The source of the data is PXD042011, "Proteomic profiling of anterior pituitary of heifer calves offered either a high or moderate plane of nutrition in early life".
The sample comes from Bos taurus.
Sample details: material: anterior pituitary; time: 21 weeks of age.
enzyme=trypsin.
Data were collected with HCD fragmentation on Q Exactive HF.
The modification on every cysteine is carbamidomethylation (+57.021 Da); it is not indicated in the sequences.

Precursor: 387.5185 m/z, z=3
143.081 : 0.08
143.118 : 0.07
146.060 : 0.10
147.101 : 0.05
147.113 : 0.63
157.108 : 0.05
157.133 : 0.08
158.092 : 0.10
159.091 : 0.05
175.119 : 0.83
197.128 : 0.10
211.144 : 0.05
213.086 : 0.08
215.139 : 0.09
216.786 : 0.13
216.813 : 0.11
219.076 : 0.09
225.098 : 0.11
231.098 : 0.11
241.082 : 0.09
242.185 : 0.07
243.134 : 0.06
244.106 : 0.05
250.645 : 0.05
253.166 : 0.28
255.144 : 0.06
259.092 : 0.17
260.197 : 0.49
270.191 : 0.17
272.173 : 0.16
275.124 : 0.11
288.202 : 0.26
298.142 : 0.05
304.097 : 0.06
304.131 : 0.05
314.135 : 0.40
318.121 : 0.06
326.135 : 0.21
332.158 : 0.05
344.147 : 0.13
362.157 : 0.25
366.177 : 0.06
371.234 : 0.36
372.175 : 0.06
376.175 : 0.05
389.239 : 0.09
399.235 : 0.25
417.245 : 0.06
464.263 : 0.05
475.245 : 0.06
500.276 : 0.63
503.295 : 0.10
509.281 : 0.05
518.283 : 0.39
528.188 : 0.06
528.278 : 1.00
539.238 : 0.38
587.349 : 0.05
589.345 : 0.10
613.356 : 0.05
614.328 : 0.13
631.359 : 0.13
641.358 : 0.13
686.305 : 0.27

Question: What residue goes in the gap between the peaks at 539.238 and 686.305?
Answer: Difference 147.067, in line with phenylalanine (F) (residue mass 147.068).

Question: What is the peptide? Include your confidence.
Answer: HSHIFGFCR
Estimated confidence: 99%

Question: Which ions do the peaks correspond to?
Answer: [(175.12, "y1"), (539.24, "y4"), (686.31, "y5"), (225.10, "b2"), (362.16, "b3"), (475.25, "b4"), (157.11, "y1-H2O"), (158.09, "y1-NH3"), (318.12, "y2-NH3"), (344.15, "b3-H2O")]

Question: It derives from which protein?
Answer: Histidine-rich glycoprotein (BTHRG, Q9BGU1), residues 214 to 222; the same sequence is also encoded elsewhere (other genes: 2).

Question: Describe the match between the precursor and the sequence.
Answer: A theoretical m/z of 387.5188 puts the error at -0.7 ppm.